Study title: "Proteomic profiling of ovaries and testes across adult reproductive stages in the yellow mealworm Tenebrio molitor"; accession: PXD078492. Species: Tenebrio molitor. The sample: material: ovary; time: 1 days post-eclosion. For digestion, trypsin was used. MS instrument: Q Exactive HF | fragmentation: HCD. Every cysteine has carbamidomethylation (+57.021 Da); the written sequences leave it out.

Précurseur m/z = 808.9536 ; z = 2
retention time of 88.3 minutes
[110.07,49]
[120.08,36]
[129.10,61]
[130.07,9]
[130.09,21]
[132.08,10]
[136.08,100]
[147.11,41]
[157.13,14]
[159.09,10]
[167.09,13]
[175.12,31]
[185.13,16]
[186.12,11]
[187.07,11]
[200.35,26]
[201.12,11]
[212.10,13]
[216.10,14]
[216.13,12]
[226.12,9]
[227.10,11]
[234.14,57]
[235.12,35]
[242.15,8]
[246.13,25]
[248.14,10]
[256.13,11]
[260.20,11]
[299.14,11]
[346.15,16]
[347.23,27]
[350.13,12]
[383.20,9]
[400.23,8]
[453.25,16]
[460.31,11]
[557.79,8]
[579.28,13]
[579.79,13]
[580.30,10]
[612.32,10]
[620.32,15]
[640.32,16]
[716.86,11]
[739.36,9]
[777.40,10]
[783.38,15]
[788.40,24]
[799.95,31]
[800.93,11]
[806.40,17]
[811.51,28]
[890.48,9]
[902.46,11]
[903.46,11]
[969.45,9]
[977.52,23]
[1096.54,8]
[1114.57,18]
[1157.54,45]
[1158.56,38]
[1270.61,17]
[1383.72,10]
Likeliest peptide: HPELESIPNLQVIK (prob. 0.90)
PTMs: none
Calculated mass: 1615.8934 Da
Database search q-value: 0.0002
Protein: Plectin/eS10 N-terminal domain-containing protein (GEV33_002572, A0A8J6LFX3)
Position in protein: 32-45
Taxon: Tenebrio molitor
Residues the ladder does not order: H1-P2, E3-I7, N9-V12
Annotated peaks: Imm-H 110.07, y1-H2O 129.10, y1-NH3 130.09, y1 147.11, b2 235.12, y2 260.20, b3-H2O 346.15, int. PNLQ 453.25, b7-H2O 788.40, p-H2O^2 799.95, b7 806.40, y7 811.51, b8 903.46